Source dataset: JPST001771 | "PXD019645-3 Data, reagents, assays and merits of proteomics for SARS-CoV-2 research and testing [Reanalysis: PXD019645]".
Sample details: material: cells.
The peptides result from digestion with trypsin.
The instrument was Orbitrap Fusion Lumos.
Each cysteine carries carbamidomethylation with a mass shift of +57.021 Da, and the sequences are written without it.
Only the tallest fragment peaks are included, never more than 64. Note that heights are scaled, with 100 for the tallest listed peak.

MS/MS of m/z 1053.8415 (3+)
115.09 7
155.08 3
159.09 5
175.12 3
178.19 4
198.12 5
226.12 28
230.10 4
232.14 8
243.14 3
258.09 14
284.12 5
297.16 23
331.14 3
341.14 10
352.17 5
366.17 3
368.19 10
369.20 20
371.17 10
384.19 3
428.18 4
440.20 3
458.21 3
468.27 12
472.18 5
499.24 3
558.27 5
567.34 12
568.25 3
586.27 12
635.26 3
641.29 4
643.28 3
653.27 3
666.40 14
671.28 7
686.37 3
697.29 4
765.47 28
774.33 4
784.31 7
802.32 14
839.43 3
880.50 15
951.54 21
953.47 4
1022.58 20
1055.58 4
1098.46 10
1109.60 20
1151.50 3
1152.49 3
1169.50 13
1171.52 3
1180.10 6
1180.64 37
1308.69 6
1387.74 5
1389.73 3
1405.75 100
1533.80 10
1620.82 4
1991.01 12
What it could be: {"GPADSGWMPQAAPCLSGAPQASAADVVVVHGR": "near certain"}
PTMs: only the fixed ones
Formula: C135H211N41O43S2
Theoretical neutral mass: 3158.5026 Da
Explained intensity: 88%
Backbone bonds with an ion: 24 of 31
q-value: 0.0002
Precursor neutral mass: 3158.503 Da
Annotation:
b2 155.08
immonium W 159.09
y1 175.12
a3 198.12
b3 226.12
int(PC-CO) 230.10
y2 232.14
int(PC) 258.09
int(PAD) 284.12
int(PQA) 297.16
int(SGW) 331.14
b4 341.14
y3-NH3 352.17
int(PQAA) 368.19
y3 369.20
int(PCL) 371.17
int(PQAS) 384.19
b5 428.18
int(PCLS) 458.21
y4 468.27
y5 567.34
int(PCLSGA) 586.27
a7 643.28
b7-H2O 653.27
y6 666.40
b7 671.28
y7 765.47
a8 774.33
b8-H2O 784.31
b8 802.32
y8 880.50
y9 951.54
y10 1022.58
b11 1098.46
y11 1109.60
b12-H2O 1151.50
b12-NH3 1152.49
b12 1169.50
y12 1180.64
y13 1308.69
y14-H2O 1387.74
y14 1405.75
y16 1533.80
y17 1620.82
y20 1991.01